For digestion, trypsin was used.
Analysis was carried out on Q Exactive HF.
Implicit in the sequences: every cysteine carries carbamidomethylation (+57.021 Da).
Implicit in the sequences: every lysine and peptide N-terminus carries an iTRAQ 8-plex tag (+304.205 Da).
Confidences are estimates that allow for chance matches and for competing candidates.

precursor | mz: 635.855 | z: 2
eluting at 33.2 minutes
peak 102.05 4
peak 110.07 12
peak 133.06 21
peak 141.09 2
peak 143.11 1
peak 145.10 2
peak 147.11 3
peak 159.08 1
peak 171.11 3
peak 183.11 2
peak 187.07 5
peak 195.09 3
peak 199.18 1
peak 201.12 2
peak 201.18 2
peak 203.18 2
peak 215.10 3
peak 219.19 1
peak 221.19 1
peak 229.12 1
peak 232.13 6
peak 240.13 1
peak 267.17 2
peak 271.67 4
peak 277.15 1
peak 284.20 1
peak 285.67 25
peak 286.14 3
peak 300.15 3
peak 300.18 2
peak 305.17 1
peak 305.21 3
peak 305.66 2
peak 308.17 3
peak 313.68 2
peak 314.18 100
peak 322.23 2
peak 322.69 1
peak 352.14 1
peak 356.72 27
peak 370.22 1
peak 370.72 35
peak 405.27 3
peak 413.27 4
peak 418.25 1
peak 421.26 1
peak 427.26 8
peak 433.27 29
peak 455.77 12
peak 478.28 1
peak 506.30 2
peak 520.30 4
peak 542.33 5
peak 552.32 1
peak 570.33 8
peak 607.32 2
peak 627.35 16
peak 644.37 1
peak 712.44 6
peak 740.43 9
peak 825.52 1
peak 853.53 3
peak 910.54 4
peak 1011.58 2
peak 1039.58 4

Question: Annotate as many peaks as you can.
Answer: y1 +N at 133.06 | y2 +V at 232.13 | b1 +Q at 433.27 | b2 +H at 570.33 | b3 +G at 627.35 | b4 +L at 740.43 | b4^2 at 370.72 | b5^2 +L at 427.26 | b6 +G at 910.54 | b6^2 at 455.77 | b7 +E at 1039.58 | b7^2 at 520.30 | y2-NH3 at 215.10 | b2-H2O at 552.32 | b5-H2O^2 at 418.25 | a1 at 405.27 | a2 at 542.33 | a4 at 712.44 | a7 at 1011.58 | internal GE-CO at 159.08 | internal GL at 171.11 | internal GE at 187.07 | internal HG at 195.09 | internal EV-CO at 201.12 | internal EV at 229.12 | internal GLL at 284.20 | internal GEV at 286.14 | internal LGE at 300.15 | internal HGL at 308.17 | internal HGLL at 421.26 | imm. E at 102.05 | imm. H at 110.07 | tag ion at 305.21

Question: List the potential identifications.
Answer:
1. QHGLLGEVN (0.99)